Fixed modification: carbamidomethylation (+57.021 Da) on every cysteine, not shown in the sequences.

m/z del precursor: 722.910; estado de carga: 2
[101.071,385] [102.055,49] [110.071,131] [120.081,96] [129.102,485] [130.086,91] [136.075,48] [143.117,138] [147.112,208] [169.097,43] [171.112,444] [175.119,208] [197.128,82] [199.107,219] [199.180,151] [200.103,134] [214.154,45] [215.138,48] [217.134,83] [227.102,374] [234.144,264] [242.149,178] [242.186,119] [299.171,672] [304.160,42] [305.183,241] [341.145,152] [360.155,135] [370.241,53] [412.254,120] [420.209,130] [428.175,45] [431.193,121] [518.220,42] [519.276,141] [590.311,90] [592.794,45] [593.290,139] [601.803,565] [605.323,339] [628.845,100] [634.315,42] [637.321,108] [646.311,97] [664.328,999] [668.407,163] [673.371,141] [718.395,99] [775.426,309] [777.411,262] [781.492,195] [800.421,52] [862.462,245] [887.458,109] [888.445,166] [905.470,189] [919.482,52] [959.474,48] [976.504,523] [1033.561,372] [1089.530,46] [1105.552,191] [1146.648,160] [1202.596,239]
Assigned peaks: 147.11 [y1], 234.14 [y2], 305.18 [y3], 420.21 [y4], 664.33 [y6], 777.41 [y7], 905.47 [y8], 1033.56 [y9], 1146.65 [y10], 673.37 [y12^2], 171.11 [b2], 299.17 [b3], 412.25 [b4], 668.41 [b6], 781.49 [b7], 129.10 [y1-H2O], 130.09 [y1-NH3], 646.31 [y6-H2O], 887.46 [y8-H2O], 888.45 [y8-NH3], 628.85 [y11-H2O^2], 143.12 [a2], 200.10 [int. AQ], 242.19 [int. IK], 360.16 [int. PFD], 370.24 [int. QIK], 431.19 [int. PFDA], 518.22 [int. PFDAS], 101.07 [immonium Q], 120.08 [immonium F]
Suggested sequence: VAQIKQIPFDASK (confidence 99%)
Mods: none
Molecular formula: C66H109N17O19
Monoisotopic mass: 1443.8086 Da
Share of listed intensity explained: 57%
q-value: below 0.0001
Observed mass: 1443.805 Da
Looks chimeric with: LGAPENSGISTLER (2+), giving 175.12 [y1], 242.15 [b3], 304.16 [y2], 605.32 [y5], 775.43 [y7], 862.46 [y8], 976.50 [y9], 1105.55 [y10], 1202.60 [y11]

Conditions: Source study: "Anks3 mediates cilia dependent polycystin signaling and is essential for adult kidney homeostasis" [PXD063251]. Biological source: Mus musculus. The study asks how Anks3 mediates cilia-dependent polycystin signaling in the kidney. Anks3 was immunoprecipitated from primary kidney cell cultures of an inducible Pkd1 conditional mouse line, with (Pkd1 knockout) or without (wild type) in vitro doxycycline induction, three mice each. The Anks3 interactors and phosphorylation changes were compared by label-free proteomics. Recorded for this sample: strain: Pkd1 flox/flox; Pax8rtTA; TetOCre; material: primary kidney cell culture; extract: anti-Anks3 immunoprecipitate, 75 kDa gel band. The proteins underwent trypsin digestion. Measurements were performed with Q Exactive Plus as the instrument.